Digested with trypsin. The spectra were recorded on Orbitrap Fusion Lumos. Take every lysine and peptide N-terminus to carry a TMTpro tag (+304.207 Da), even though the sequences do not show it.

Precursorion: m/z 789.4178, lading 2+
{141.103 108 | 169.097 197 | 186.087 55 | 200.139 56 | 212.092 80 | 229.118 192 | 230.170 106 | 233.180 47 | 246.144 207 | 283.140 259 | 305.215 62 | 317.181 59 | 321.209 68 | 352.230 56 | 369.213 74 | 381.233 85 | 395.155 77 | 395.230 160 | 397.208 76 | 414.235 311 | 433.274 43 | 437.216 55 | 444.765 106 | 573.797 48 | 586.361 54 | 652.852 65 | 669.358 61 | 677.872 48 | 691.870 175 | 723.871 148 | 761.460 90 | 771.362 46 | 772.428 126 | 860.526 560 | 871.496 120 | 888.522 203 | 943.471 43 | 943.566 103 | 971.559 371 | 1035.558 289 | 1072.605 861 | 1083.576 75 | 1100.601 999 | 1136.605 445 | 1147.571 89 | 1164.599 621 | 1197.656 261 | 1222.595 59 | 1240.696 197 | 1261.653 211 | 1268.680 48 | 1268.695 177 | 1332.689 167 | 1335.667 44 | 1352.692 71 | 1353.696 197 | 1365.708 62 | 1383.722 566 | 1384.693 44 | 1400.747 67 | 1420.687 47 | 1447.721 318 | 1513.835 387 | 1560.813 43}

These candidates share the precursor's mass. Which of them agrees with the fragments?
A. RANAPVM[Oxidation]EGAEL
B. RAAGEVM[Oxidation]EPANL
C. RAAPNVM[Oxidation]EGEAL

Pick B, RAAGEVM[Oxidation]EPANL.

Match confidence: firm
Assigned peaks: 229.118: y2-17, 246.144: y2, 283.140: int. PAN, 305.215: intact tag, 317.181: y3, 397.208: y4-17, 414.235: y4, 444.765: b6(2+), 573.797: b8-18(2+), 586.361: b3-17, 723.871: b11(2+), 772.428: b5-17, 860.526: a6, 871.496: b6-17, 888.522: b6, 971.559: b7-64, 1035.558: b7, 1100.601: b8-64, 1136.605: a8, 1147.571: b8-17, 1164.599: b8, 1197.656: b9-64, 1261.653: b9, 1268.695: b10-64, 1332.689: b10